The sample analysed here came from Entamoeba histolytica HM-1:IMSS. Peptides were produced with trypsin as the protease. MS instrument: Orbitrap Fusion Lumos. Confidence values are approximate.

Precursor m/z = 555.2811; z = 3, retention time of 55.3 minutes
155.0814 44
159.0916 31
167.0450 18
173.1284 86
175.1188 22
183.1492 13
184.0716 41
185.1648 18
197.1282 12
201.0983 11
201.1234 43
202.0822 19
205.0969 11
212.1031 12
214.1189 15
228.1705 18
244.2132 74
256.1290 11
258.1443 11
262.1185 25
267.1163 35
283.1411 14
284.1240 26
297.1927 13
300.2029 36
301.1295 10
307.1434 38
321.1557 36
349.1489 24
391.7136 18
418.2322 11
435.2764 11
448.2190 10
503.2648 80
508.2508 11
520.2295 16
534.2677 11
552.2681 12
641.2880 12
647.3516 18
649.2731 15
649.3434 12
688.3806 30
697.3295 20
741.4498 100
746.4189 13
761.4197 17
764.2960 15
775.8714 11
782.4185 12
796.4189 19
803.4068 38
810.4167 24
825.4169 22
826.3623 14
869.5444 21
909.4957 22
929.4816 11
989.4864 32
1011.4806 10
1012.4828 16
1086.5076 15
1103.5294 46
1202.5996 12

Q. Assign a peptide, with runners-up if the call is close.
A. ISGGFVNWDGKPVC[+57.0215]K [0.99]

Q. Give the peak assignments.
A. 159.09 Imm-W | 173.13 a2 | 184.07 SGG-H2O internal | 201.12 b2 | 202.08 SGG internal | 258.14 b3 | 262.12 GGF internal | 307.14 y2 | 349.15 SGGF internal | 503.26 y4 | 552.27 y9^2 | 688.38 y6 | 775.87 y14^2 | 803.41 y7 | 989.49 y8 | 1086.51 y9-NH3 | 1103.53 y9 | 1202.60 y10